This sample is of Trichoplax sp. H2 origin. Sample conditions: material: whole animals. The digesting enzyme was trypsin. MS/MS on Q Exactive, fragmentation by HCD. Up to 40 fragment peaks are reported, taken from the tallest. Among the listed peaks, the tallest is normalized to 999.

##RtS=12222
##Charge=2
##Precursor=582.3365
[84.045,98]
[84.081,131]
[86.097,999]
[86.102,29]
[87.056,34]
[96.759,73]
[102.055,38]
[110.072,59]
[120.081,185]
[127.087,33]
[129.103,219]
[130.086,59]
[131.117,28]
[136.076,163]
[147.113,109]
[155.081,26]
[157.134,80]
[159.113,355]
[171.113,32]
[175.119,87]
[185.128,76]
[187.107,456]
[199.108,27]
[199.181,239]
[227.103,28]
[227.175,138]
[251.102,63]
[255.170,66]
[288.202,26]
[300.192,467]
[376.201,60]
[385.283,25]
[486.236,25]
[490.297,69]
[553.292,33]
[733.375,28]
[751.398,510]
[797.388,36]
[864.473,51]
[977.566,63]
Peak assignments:
y1 +K	147.113
y5	553.292
y7 +PT	751.398
y7 2+	376.201
y9 +LI	977.566
b2 +SV	187.107
b3 +L	300.192
y1-H2O	129.103
y1-NH3	130.086
a2	159.113
int(PT-CO)	171.113
int(PT)	199.108
int(LI-CO)	199.181
int(LI)	227.175
immonium K-NH3	84.081
immonium L/I	86.097
immonium F	120.081
Ranked matches:
#1 SVLIPTFSATK, confident
Modifications: none | Molecular formula: C54H90N12O16 | Theoretical neutral mass: 1162.6598 Da | Precursor mass error: -1.1 ppm | Neutral mass: 1162.658 Da | Residues whose order the peaks leave open: S1-V2, P5-T6, F7-T10